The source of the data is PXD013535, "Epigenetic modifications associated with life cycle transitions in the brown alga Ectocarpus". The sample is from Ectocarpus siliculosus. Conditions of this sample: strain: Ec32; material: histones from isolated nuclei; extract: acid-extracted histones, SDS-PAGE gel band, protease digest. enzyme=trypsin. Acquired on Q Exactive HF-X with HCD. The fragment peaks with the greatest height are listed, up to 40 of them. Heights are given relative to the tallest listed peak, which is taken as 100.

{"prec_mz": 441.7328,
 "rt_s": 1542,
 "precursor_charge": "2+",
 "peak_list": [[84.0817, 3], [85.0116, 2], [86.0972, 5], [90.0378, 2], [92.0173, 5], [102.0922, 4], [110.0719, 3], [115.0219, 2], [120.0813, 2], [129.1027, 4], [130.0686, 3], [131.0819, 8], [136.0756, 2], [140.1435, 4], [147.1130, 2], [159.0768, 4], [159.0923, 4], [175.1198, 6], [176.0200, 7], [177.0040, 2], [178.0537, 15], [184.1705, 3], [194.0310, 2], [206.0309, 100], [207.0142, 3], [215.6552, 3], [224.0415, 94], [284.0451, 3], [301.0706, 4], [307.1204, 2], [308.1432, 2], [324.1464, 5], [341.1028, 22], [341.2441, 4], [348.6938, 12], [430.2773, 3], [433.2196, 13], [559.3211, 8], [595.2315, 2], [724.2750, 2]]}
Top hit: WHELAAR
Reliability: good, 95%
Competing matches: none in contention
Mods: none; Theoretical neutral mass: 881.4508 Da; Intensity explained: 16%; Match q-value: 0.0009; Source protein: Adenosylhomocysteinase (SAH1, D7G8Q4); Measured neutral mass: 881.451 Da; Order not fixed by the main ion series: L4-A6
Interpreted peaks: L/I immonium (86.10), H immonium (110.07), W immonium (159.09), y1 (175.12), b2 (324.15), y6++ (348.69), y4 (430.28), parent-NH3++ (433.22), y5 (559.32)